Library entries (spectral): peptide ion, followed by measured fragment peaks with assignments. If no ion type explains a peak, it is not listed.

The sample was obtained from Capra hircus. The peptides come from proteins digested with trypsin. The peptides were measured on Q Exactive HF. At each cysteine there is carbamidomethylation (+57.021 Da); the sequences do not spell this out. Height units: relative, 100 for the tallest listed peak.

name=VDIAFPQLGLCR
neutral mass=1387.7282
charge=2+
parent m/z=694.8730
m/e	Relative intensity (%)	annotation
101.071	10	imm(Q)
120.081	60	imm(F)
175.119	12	y1
201.123	13	int DI-CO
215.103	12	b2
219.113	12	int AF
226.119	10	int PQ
229.118	8	int DI
300.155	18	int DIA
328.186	25	b3
371.228	3	a4
399.224	11	b4
422.228	15	y7++
447.225	3	int DIAF
495.763	3	y8++
505.255	8	y4
618.338	2	y5
669.340	2	int PQLGLC
746.398	6	y6
843.450	100	y7
990.519	25	y8
1061.555	20	y9
1174.635	2	y10
//
Est. probability: 99%

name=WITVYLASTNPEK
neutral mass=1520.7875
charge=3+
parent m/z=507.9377
m/e	Relative intensity (%)	annotation
129.102	52	y1-H2O
136.076	100	imm(Y)
147.113	37	y1
159.092	21	imm(W)
173.128	22	int TV-CO
201.123	33	int TV
215.139	12	int IT
227.103	16	int PE
249.160	12	int YL-CO
258.145	12	y2-H2O
272.175	20	a2
277.154	3	int YL
300.170	11	b2
355.197	3	y3-H2O
364.186	7	int TVY
373.207	38	y3
383.208	13	b3-H2O
401.217	10	b3
470.225	6	y4-NH3
482.276	10	b4-H2O
487.251	7	y4
500.283	3	b4
588.300	8	y5
635.351	5	a5
645.340	4	b5-H2O
663.350	6	b5
675.330	22	y6
728.358	2	y7-H2O
746.367	26	y7
859.452	3	y8
//
Est. probability: 99%

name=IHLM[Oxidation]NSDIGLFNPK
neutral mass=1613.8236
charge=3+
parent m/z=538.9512
m/e	Relative intensity (%)	annotation
120.081	94	imm(F)
129.102	64	y1-H2O
147.113	35	y1
226.155	16	y2-H2O
244.165	74	y2
251.150	36	b2
318.181	6	int GLF
341.182	16	y3-NH3
358.208	19	y3
364.234	23	b3
488.249	9	y4-NH3
505.277	40	y4
511.271	20	b4
625.310	13	b5
675.382	100	y6
788.465	16	y7
827.370	47	b7
903.496	6	y8
//
Est. probability: 99%

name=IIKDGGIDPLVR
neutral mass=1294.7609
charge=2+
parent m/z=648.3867
m/e	Relative intensity (%)	annotation
175.119	41	y1
199.180	71	a2
227.175	14	b2
343.161	4	int DGGI
357.213	3	int IKD
470.296	6	b4
484.324	100	y4
526.795	3	y10-NH3++
535.305	64	y10++
591.843	7	y11++
592.347	8	y11++ iso1
769.455	4	y7
812.445	3	b8
826.477	27	y8
941.504	45	y9
1022.584	3	b10
1069.600	21	y10
//
Est. probability: 99%

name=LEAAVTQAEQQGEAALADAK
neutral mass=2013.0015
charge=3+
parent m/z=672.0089
m/e	Relative intensity (%)	annotation
147.113	18	y1
157.133	7	int AL-CO
173.092	10	int EA-CO
185.128	13	int AL
187.071	14	int GE
200.139	10	y2-H2O
201.087	25	int EA
212.103	11	int TQ-H2O
215.139	71	a2
218.150	48	y2
230.113	38	int TQ
240.098	30	int EQ-H2O
243.134	100	b2
257.124	13	int QQ
258.108	23	int EQ
272.124	17	int EAA
300.155	9	int LAD
301.150	21	int TQA
314.171	51	b3
329.145	29	int QAE
333.177	33	y3
343.197	12	int AAVT
357.213	11	a4
371.192	25	int EAAV
385.208	42	b4
404.214	48	y4
430.193	13	int TQAE
456.282	18	a5
478.247	8	y10-H2O++
484.276	31	b5
517.298	36	y5
542.273	15	y11-H2O++
567.314	11	b6-H2O
585.327	9	b6
588.335	44	y6
659.372	62	y7
695.371	8	b7-H2O
713.383	14	b7
784.418	14	b8
788.414	21	y8
845.435	97	y9
956.469	29	y10-NH3
973.495	34	y10
1084.529	21	y11-NH3
1230.595	8	y12
1301.635	13	y13
//
Est. probability: 99%